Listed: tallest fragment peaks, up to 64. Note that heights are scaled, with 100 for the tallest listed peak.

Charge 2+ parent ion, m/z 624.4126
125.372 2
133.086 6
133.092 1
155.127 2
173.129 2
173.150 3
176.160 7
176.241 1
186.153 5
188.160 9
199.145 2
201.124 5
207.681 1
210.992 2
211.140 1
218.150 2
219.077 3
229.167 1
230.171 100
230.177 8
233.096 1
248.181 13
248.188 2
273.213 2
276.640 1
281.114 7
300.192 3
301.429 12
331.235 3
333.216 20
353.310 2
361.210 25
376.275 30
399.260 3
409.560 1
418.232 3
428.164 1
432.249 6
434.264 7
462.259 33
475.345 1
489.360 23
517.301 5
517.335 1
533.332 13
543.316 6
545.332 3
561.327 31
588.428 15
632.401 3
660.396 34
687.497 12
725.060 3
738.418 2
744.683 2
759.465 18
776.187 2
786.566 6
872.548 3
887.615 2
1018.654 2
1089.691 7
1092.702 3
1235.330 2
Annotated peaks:
376.275 y1 +K(tmt)
489.360 y2 +L
588.428 y3 +V
687.497 y4 +V
786.566 y5 +V
887.615 y6 +T
361.210 b1 +(tmt)-M
462.259 b2 +T
561.327 b3 +V
660.396 b4 +V
759.465 b5 +V
872.548 b6 +L
543.316 b3-H2O
333.216 a1
434.264 a2
533.332 a3
632.401 a4
173.129 internal TV-CO
199.145 internal VV
201.124 internal TV
300.192 internal TVV
399.260 internal TVVV
230.171 whole tag
First choice: (tmt)-MTVVVLK(tmt) (prob. 0.99)
Elemental formula: C52[13C]8H108N10[15N]2O13S
Theoretical neutral mass: 1246.8089 Da
Explained intensity: 74%
Bond coverage: 6 of 6
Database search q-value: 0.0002
From protein: Synaptotagmin-11 (Syt11, Q9R0N3)
Residues: 307-313
Measured neutral mass: 1246.811 Da
Residues whose order the peaks leave open: none

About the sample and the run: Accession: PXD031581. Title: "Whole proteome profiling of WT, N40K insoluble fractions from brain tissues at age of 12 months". This sample is of Mus musculus origin. Sample details: run type: fraction series; material: hippocampus; time: 12 months of age; extract: RIPA-insoluble fraction (8 M urea, 2% SDS); tmt mix: wild type and N40K transgenic; fraction: 35. Protein cleavage by trypsin. Acquisition details: instrument Q Exactive HF, fragmentation HCD.